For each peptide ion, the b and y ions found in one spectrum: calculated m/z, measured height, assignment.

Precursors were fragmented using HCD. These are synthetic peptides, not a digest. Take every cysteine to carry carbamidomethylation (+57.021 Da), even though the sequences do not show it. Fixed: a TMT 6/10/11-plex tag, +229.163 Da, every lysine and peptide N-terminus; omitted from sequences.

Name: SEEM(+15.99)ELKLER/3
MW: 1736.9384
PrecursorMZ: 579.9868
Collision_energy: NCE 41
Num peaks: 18
175.12 100 y1
304.16 8 y2
317.20 14 b1
387.76 5 y4 2+
417.25 10 y3
444.30 26 y5 2+
446.24 34 b2
508.82 13 y6 2+
575.29 48 b3
646.86 1 y8 2+
661.36 9 b7 2+
717.90 4 b8 2+
722.32 4 b4
774.50 3 y4
851.37 4 b5
887.59 4 y5
964.45 2 b6
1016.63 3 y6

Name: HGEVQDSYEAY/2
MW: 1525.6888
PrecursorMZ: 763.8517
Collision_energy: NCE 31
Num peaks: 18
182.08 42 y1
253.12 24 y2
367.23 16 b1
390.71 32 b5 2+
424.25 5 b2
448.23 83 b6 2+
491.74 100 b7 2+
553.29 53 b3
573.27 11 b8 2+
637.80 38 b9 2+
652.36 74 b4
673.31 5 b10 2+
780.42 53 b5
895.45 64 b6
982.48 67 b7
1145.54 24 b8
1274.59 21 b9
1345.62 3 b10

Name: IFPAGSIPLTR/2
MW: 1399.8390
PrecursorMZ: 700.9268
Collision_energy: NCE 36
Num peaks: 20
175.12 20 y1
276.17 3 y2
343.25 58 b1
372.22 2 y7 2+
456.27 3 y9 2+
486.30 15 y4
490.32 44 b2
529.80 2 y10 2+
599.39 3 y5
658.41 5 b4
686.42 3 y6
715.43 6 b5
743.44 9 y7
802.47 30 b6
814.48 12 y8
911.53 100 y9
915.55 26 b7
1058.60 80 y10
1125.69 3 b9
1226.73 8 b10

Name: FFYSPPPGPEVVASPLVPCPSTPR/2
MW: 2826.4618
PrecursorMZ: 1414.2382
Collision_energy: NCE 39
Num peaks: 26
175.12 2 y1
272.17 10 y2
373.22 2 y3
377.24 75 b1
524.31 89 b2
557.30 13 y5
687.37 82 b3
774.40 100 b4
814.39 58 y7
853.45 9 y16 2+
871.46 8 b5
913.46 11 y8
930.49 4 y18 2+
979.01 62 y19 2+
1026.54 3 y9
1027.54 18 y20 2+
1122.58 4 b8
1123.59 35 y10
1210.62 16 y11
1281.66 22 y12
1380.73 15 y13
1479.80 7 y14
1705.89 3 y16
1762.92 5 y17
1859.97 10 y18
1957.02 4 y19

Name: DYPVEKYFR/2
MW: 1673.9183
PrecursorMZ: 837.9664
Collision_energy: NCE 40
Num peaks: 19
175.12 34 y1
322.19 5 y2
345.20 100 b1
421.76 2 y4 2+
485.25 5 y3
508.26 19 b2
584.34 8 y7 2+
595.84 3 b6 2+
605.31 5 b3
665.87 21 y8 2+
677.38 4 b7 2+
704.38 6 b4
750.91 3 b8 2+
833.42 8 b5
842.51 13 y4
971.55 4 y5
1070.62 3 y6
1167.67 19 y7
1330.74 22 y8

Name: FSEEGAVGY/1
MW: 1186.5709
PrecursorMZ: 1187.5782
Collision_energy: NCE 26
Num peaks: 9
377.24 15 b1
464.27 9 b2
593.31 23 b3
722.36 39 b4
779.38 27 b5
811.35 1 y8
850.41 95 b6
949.48 100 b7
1006.50 28 b8

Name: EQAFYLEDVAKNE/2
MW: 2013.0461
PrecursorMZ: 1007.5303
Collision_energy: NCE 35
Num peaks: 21
262.10 1 y2
359.21 100 b1
487.27 85 b2
558.31 77 b3
619.36 36 y3
690.40 38 y4
705.38 63 b4
789.47 46 y5
868.44 40 b5
876.98 22 b11 2+
904.49 20 y6
934.00 15 b12 2+
981.52 19 b6
1033.54 17 y7
1110.57 12 b7
1146.62 14 y8
1225.59 23 b8
1309.68 8 y9
1324.66 4 b9
1395.70 2 b10
1456.75 2 y10

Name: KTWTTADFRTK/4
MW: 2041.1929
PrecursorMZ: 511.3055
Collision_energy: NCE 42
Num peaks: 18
294.22 3 b1 2+
317.22 2 y3 2+
344.74 5 b2 2+
376.28 12 y1
390.75 100 y4 2+
437.78 6 b3 2+
477.32 21 y2
488.31 7 b4 2+
534.31 1 y7 2+
538.83 7 b5 2+
574.35 4 b6 2+
584.83 2 y8 2+
587.43 2 b1
631.86 35 b7 2+
677.87 2 y9 2+
705.40 1 b8 2+
728.39 2 y10 2+
780.49 2 y4

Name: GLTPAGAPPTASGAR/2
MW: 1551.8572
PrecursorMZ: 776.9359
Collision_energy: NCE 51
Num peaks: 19
175.12 32 y1
246.16 3 y2
287.19 100 b1
303.18 5 y3
330.18 2 y7 2+
390.21 5 y4
400.28 47 b2
461.25 8 y5
501.32 38 b3
562.29 3 y6
659.35 5 y7
669.41 9 b5
726.43 20 b6
756.40 9 y8
797.47 6 b7
827.44 1 y9
884.46 2 y10
955.50 1 y11
1052.55 3 y12